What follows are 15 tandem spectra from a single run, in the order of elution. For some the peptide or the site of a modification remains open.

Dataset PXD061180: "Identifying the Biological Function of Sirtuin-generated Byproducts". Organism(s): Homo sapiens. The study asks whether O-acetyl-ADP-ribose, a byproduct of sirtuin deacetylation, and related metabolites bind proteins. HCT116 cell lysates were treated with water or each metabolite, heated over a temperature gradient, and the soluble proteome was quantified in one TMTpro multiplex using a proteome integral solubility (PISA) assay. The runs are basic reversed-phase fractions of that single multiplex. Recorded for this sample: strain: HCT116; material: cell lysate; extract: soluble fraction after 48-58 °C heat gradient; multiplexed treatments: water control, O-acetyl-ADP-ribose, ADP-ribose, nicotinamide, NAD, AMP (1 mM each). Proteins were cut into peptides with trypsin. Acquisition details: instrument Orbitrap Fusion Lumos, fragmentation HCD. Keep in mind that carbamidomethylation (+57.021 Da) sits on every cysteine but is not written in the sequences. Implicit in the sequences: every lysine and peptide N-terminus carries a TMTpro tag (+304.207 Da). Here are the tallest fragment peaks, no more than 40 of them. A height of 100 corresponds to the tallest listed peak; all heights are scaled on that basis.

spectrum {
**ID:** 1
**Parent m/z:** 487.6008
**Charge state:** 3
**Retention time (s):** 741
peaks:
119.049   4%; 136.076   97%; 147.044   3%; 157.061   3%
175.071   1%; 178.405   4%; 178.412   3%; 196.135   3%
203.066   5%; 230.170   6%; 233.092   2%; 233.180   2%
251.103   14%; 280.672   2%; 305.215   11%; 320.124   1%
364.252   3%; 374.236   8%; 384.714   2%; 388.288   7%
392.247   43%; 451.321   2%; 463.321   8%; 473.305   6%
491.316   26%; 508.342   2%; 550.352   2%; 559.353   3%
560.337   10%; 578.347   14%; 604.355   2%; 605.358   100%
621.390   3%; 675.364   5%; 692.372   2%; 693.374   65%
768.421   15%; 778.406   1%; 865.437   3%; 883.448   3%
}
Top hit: SVSDYD[Dehydrated]GK, 90%
Modifications: dehydration on D6
Formula: C52[13C]14H103N11[15N]4O21
Intensity explained: 85%
Bonds covered: 7 of 7
Source protein: Protein disulfide-isomerase (P4HB, P07237)
Fragment matches:
* 451.321 = y1
* 508.342 = y2
* 605.358 = y3
* 768.421 = y4
* 384.714 = y4^2
* 883.448 = y5
* 392.247 = b1
* 491.316 = b2
* 578.347 = b3
* 693.374 = b4
* 865.437 = y5-H2O
* 473.305 = b2-H2O
* 560.337 = b3-H2O
* 675.364 = b4-H2O
* 364.252 = a1
* 463.321 = a2
* 550.352 = a3
* 175.071 = internal SD-CO
* 203.066 = internal SD
* 136.076 = Imm-Y
* 305.215 = tag ion

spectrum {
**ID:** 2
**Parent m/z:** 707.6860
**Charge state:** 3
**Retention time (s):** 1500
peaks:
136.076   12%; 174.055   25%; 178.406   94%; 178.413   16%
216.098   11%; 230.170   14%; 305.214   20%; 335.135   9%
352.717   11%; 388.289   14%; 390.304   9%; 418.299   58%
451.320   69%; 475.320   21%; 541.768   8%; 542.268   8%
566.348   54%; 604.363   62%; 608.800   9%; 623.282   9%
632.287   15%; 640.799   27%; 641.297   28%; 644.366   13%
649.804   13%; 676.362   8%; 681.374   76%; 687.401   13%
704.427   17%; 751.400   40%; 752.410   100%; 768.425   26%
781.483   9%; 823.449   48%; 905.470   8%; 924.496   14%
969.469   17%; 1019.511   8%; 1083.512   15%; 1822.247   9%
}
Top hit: LGEM[Oxidation]W[Dioxidation]NNTAADDK, 90%
Modifications: oxidation on M4 and dioxidation on W5
Formula: C77[13C]14H143N19[15N]4O32S
Intensity explained: 62%
Bonds covered: 12 of 12
Fragment matches:
* 451.320 = y1
* 566.348 = y2
* 681.374 = y3
* 752.410 = y4
* 823.449 = y5
* 924.496 = y6
* 418.299 = b1
* 475.320 = b2
* 604.363 = b3
* 751.400 = b4
* 969.469 = b5
* 1083.512 = b6
* 687.401 = b4-CH4SO
* 905.470 = b5-CH4SO
* 1019.511 = b6-CH4SO
* 390.304 = a1
* 216.098 = internal NT
* 305.214 = tag ion

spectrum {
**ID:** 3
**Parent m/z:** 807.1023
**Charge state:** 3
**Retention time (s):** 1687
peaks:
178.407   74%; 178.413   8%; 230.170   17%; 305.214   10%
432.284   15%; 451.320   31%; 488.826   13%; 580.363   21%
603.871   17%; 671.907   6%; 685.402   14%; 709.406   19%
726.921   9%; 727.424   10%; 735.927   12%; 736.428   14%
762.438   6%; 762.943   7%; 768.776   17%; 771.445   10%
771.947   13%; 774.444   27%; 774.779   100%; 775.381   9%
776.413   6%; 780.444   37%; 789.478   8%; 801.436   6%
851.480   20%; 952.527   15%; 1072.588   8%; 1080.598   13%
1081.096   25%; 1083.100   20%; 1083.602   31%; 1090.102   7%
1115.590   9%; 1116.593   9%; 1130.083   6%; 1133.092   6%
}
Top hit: KGS[Phospho]ITEYTAAEEK, 98%
Modifications: phosphorylation on S3
Formula: C85[13C]21H175N18[15N]6O36P
Intensity explained: 44%
Bonds covered: 7 of 12
Source protein: BCL2/adenovirus E1B 19 kDa protein-interacting protein 2 (BNIP2, Q12982)
Fragment matches:
* 451.320 = y1
* 580.363 = y2
* 709.406 = y3
* 780.444 = y4
* 851.480 = y5
* 952.527 = y6
* 1115.590 = y7
* 762.438 = y4-H2O
* 432.284 = b3-H3PO4^2
* 488.826 = b4-H3PO4^2
* 603.871 = b6-H3PO4^2
* 685.402 = b7-H3PO4^2
* 735.927 = b8-H3PO4^2
* 771.445 = b9-H3PO4^2
* 774.444 = precursor-H3PO4^3
* 305.214 = tag ion
* 736.428 = b8-H3PO4^2 13C
* 771.947 = b9-H3PO4^2 13C
* 1116.593 = y7 13C

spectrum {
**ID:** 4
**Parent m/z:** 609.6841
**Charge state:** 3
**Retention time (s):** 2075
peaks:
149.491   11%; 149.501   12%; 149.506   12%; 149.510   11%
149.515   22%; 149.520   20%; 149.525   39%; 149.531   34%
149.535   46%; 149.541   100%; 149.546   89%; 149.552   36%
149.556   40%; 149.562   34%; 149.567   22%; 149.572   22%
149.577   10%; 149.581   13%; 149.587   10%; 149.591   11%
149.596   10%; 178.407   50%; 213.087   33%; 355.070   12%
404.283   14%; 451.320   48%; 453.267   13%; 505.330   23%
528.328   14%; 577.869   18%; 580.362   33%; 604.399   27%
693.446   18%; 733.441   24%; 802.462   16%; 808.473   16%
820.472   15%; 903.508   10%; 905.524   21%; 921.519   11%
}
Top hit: VTVESTPDLEK via the M+1 peak, 99%
Modifications: only the fixed ones
Formula: C68[13C]14H138N14[15N]4O27
Intensity explained: 28%
Bonds covered: 10 of 10
Source protein: Ensconsin (MAP7, Q14244)
Fragment matches:
* 451.320 = y1
* 580.362 = y2
* 693.446 = y3
* 808.473 = y4
* 905.524 = y5
* 453.267 = y5^2
* 404.283 = b1
* 505.330 = b2
* 604.399 = b3
* 733.441 = b4
* 820.472 = b5
* 921.519 = b6
* 802.462 = b5-H2O
* 903.508 = b6-H2O

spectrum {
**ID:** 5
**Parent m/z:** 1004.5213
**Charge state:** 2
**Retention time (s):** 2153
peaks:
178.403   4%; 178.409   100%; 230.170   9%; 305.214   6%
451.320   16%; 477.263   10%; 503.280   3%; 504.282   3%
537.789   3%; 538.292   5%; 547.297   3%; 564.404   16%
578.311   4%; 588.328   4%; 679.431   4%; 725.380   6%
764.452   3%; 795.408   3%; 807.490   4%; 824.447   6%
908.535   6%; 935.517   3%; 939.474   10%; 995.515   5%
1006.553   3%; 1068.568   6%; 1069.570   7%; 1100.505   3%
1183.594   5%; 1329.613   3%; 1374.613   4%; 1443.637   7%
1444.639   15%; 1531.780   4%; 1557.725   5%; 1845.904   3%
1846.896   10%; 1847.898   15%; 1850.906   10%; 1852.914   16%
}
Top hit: GDTFVDCTGADIK via the M+1 peak, 99%
Modifications: only the fixed ones
Formula: C74[13C]14H141N17[15N]4O29S
Intensity explained: 37%
Bonds covered: 10 of 12
Source protein: SHC SH2 domain-binding protein 1 (SHCBP1, Q8NEM2)
Fragment matches:
* 451.320 = y1
* 564.404 = y2
* 679.431 = y3
* 807.490 = y5
* 908.535 = y6
* 1068.568 = y7
* 1183.594 = y8
* 477.263 = b2
* 578.311 = b3
* 725.380 = b4
* 824.447 = b5
* 939.474 = b6
* 1443.637 = b11
* 995.515 = precursor-NH3^2
* 305.214 = tag ion
* 1069.570 = y7 13C
* 1444.639 = b11 13C

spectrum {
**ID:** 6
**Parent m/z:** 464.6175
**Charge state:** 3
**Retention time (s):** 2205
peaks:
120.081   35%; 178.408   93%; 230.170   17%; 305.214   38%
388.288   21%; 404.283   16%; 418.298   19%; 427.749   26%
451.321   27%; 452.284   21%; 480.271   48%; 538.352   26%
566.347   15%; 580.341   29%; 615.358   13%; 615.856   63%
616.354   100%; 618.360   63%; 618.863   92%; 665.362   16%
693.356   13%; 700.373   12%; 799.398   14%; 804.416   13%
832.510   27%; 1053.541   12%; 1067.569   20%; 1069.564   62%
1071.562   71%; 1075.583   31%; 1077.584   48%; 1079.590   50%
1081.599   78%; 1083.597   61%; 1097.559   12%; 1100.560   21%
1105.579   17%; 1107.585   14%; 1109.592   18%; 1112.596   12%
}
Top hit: LVSIDSK with a sodium ion in place of a proton (+21.982 Da) (unlocalised), 35%
Fragment matches:
* 451.321 = y1
* 538.352 = y2
* 418.298 = b1
* 305.214 = tag ion

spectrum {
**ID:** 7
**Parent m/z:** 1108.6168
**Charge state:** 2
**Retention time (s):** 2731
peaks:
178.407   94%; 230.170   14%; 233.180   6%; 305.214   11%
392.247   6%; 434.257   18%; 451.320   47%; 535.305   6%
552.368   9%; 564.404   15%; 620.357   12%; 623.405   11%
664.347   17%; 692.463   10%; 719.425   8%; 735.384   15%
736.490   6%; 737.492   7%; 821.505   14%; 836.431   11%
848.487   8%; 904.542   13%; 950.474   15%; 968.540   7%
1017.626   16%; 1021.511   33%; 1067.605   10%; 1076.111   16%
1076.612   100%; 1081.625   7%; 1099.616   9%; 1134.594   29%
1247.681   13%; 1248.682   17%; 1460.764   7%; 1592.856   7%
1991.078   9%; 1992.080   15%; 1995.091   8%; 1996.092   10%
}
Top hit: ETEATNAILM[Oxidation]EQIK via the M+1 peak, 99%
Modifications: oxidation on M10
Formula: C83[13C]14H165N19[15N]4O32S
Intensity explained: 63%
Bonds covered: 13 of 13
Source protein: GRIP and coiled-coil domain-containing protein 2 (GCC2, Q8IWJ2)
Fragment matches:
* 451.320 = y1
* 564.404 = y2
* 692.463 = y3
* 821.505 = y4
* 968.540 = y5
* 1081.625 = y6
* 434.257 = b1
* 535.305 = b2
* 664.347 = b3
* 735.384 = b4
* 836.431 = b5
* 950.474 = b6
* 1021.511 = b7
* 1134.594 = b8
* 1247.681 = b9
* 904.542 = y5-CH4SO
* 1017.626 = y6-CH4SO
* 1076.111 = precursor-CH4SO^2
* 305.214 = tag ion
* 1076.612 = precursor-CH4SO^2 13C
* 1248.682 = b9 13C

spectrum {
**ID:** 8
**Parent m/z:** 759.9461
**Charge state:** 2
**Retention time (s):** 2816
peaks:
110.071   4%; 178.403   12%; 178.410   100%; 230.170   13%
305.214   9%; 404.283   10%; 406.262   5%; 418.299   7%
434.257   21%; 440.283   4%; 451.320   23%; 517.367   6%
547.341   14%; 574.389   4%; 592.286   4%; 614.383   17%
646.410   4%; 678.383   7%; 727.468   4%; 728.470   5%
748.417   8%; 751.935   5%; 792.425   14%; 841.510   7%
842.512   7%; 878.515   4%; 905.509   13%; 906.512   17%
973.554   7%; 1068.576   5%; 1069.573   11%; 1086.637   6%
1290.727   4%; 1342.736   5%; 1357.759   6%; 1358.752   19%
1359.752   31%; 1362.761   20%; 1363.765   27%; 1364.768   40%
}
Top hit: ELMNIYK, 99%
Modifications: only the fixed ones
Formula: C57[13C]14H117N11[15N]4O18S
Intensity explained: 27%
Bonds covered: 6 of 6
Source protein: Phenylalanine--tRNA ligase beta subunit (FARSB, Q9NSD9)
Fragment matches:
* 451.320 = y1
* 614.383 = y2
* 727.468 = y3
* 841.510 = y4
* 434.257 = b1
* 547.341 = b2
* 678.383 = b3
* 792.425 = b4
* 905.509 = b5
* 1068.576 = b6
* 406.262 = a1
* 305.214 = tag ion
* 842.512 = y4 13C

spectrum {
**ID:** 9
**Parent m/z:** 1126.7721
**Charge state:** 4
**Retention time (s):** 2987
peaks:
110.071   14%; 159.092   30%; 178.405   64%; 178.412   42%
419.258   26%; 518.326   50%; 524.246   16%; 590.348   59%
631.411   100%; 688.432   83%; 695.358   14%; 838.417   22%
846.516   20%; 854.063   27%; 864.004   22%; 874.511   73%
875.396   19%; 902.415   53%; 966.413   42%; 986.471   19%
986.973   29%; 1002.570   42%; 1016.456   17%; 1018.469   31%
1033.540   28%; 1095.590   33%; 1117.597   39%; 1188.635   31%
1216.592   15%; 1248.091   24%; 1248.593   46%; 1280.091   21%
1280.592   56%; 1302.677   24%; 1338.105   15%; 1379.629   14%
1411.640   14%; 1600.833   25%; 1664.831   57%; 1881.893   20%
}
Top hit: NVLGWQDANSTEFDPTTSHPVVVDM[Oxidation]PEHNPGQMGGTM[Dioxidation]R, 20%; alternatively NVLGWQDANSTEFDPTTSHPVVVDM[Oxidation]PEHNPGQM[Dioxidation]GGTMR, 15%
Fragment matches, assuming the first:
* 966.413 = y9
* 419.258 = b1
* 518.326 = b2
* 631.411 = b3
* 688.432 = b4
* 874.511 = b5
* 1002.570 = b6
* 1117.597 = b7
* 1188.635 = b8
* 1302.677 = b9
* 1881.893 = b14
* 846.516 = a5
* 524.246 = internal PTTSH
* 110.071 = Imm-H
* 159.092 = Imm-W

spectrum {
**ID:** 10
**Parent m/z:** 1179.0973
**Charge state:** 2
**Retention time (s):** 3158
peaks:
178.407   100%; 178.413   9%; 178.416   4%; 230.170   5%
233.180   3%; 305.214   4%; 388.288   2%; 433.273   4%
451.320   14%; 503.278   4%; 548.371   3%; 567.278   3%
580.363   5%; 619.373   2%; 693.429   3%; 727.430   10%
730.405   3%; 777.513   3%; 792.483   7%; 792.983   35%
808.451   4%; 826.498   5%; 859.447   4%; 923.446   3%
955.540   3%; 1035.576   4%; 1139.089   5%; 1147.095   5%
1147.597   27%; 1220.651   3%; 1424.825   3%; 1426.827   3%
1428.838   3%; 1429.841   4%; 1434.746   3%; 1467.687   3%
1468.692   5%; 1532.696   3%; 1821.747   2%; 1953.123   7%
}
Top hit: M[Oxidation]DNLESQTYEVFEK, 90%
Modifications: oxidation on M1
Formula: C91[13C]14H163N19[15N]4O35S
Intensity explained: 23%
Bonds covered: 7 of 13
Source protein: Protein arginine N-methyltransferase 5 (PRMT5, O14744)
Fragment matches:
* 451.320 = y1
* 580.363 = y2
* 727.430 = y3
* 826.498 = y4
* 955.540 = y5
* 1434.746 = y9
* 567.278 = b2
* 923.446 = b5
* 503.278 = b2-CH4SO
* 730.405 = b4-CH4SO
* 859.447 = b5-CH4SO
* 1467.687 = b10-CH4SO
* 1147.095 = precursor-CH4SO^2
* 305.214 = tag ion
* 1468.692 = b10-CH4SO 13C

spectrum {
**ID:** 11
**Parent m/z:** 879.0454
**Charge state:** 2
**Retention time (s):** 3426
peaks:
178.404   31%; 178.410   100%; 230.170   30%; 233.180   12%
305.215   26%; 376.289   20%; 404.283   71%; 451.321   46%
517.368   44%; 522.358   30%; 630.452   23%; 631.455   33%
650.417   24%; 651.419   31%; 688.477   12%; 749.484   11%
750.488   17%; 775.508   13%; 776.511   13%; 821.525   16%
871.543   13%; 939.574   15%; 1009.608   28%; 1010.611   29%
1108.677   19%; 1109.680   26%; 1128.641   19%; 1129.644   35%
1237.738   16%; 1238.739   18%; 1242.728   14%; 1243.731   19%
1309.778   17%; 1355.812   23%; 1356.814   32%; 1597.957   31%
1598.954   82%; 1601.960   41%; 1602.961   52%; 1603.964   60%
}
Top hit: VLLGSYAVQAK, 99%
Modifications: only the fixed ones
Formula: C69[13C]14H139N15[15N]4O21
Intensity explained: 25%
Bonds covered: 7 of 10
Source protein: Ezrin (EZR, P15311)
Fragment matches:
* 451.321 = y1
* 522.358 = y2
* 650.417 = y3
* 749.484 = y4
* 404.283 = b1
* 517.368 = b2
* 630.452 = b3
* 376.289 = a1
* 305.215 = tag ion

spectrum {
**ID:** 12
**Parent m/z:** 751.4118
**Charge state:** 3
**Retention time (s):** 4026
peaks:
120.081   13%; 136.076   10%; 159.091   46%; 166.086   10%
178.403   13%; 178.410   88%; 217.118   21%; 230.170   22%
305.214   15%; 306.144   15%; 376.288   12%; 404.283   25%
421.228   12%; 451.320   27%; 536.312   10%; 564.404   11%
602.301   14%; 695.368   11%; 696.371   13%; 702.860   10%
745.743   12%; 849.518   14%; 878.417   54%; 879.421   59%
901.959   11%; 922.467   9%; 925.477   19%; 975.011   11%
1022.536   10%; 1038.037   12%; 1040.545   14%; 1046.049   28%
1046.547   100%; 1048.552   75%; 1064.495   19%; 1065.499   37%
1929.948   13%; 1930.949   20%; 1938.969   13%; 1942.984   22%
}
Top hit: VTNGAFTGEISPGMIK + a sodium ion in place of a proton (+21.982 Da) (site open), 40%
Fragment matches:
* 451.320 = y1
* 564.404 = y2
* 849.518 = y5
* 404.283 = b1
* 376.288 = a1
* 745.743 = precursor-NH3^3
* 120.081 = Imm-F
* 305.214 = tag ion

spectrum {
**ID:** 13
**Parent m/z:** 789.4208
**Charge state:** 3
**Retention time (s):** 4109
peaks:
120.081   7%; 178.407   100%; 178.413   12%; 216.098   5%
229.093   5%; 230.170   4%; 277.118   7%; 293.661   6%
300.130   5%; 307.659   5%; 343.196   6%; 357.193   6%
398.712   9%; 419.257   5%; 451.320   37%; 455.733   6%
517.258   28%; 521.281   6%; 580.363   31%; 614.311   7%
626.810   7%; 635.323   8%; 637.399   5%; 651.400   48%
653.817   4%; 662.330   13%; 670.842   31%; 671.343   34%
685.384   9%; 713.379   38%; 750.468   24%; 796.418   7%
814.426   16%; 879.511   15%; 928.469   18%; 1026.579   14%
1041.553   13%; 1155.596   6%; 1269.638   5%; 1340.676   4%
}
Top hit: D[Dehydrated]DPVTNLNNAFEVAEK, 45%; alternatively DD[Dehydrated]PVTNLNNAFEVAEK, 45%
Source protein: Alpha-actinin-4 (ACTN4, O43707)
Fragment matches, assuming the first:
* 451.320 = y1
* 580.363 = y2
* 651.400 = y3
* 750.468 = y4
* 879.511 = y5
* 1026.579 = y6
* 517.258 = b2
* 614.311 = b3
* 713.379 = b4
* 814.426 = b5
* 928.469 = b6
* 1041.553 = b7
* 1155.596 = b8
* 1269.638 = b9
* 1340.676 = b10
* 796.418 = b5-H2O
* 685.384 = a4
* 216.098 = internal TN
* 229.093 = internal NN
* 277.118 = internal FE
* 300.130 = internal NNA
* 120.081 = Imm-F

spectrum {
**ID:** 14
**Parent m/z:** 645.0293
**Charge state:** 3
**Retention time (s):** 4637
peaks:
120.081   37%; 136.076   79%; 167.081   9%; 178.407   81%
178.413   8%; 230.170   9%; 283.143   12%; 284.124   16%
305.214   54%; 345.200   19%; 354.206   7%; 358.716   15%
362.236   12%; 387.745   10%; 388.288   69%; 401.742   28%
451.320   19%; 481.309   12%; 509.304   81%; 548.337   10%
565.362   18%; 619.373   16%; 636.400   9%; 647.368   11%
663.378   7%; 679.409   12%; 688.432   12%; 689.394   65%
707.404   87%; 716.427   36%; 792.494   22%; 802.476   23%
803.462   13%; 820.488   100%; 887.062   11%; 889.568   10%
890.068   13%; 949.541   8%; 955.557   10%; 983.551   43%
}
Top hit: none found

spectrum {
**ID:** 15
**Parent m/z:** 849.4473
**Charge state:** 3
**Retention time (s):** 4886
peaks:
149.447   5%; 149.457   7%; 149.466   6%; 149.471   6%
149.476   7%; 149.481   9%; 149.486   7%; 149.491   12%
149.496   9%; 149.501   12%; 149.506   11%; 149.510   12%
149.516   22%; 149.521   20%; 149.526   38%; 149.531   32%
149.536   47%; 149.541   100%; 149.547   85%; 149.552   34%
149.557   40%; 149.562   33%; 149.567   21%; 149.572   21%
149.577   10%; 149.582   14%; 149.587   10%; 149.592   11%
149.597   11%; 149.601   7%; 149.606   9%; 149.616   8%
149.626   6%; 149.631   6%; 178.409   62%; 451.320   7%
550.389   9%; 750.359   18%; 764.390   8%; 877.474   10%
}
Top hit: DGGT[Dehydrated]FISDADDVVSAM[Oxidation]IVK, 15%; alternatively D[Dehydrated]GGTFISDADDVVSAM[Oxidation]IVK, 15%
Fragment matches, assuming the first:
* 451.320 = y1
* 550.389 = y2
* 764.390 = b5
* 877.474 = b6